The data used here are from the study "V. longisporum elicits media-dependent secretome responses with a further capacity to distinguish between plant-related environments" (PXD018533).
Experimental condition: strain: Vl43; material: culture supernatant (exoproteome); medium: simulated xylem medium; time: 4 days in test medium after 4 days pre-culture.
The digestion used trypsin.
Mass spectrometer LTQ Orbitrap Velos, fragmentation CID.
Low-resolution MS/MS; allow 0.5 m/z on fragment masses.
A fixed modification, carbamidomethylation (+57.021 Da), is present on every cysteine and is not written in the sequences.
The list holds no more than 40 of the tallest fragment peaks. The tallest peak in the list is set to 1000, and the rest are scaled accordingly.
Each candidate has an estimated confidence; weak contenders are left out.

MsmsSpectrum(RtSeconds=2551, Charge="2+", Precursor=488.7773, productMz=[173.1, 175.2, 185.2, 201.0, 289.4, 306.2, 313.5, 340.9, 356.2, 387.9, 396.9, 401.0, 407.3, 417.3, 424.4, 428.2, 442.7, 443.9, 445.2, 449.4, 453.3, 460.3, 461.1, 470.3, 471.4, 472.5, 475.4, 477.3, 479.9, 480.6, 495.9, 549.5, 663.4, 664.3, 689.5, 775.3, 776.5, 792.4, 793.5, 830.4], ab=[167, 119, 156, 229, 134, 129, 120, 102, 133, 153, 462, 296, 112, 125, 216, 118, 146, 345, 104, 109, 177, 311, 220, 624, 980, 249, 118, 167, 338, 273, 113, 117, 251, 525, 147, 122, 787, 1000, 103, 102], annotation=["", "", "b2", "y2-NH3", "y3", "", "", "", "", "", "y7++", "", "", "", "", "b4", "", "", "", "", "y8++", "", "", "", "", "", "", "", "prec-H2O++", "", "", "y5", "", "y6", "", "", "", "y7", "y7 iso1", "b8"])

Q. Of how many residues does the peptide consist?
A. 9 residues in total.

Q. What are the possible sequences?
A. ALQDFLAAK
Est. probability: 0.99
Lower-ranked matches: none

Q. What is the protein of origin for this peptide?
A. Uncharacterized protein (BN1708_006718, A0A0G4MMH3), residues 221 to 229 (shared; other genes: 5).

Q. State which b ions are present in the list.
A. b2, b4 and b8.

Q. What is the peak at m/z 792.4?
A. m/z 792.4 represents y7, namely the last 7 residues (QDFLAAK), charge 1+.

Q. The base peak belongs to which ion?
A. Peak at m/z 792.4, assigned y7: the last 7 residues (QDFLAAK), charge 1+.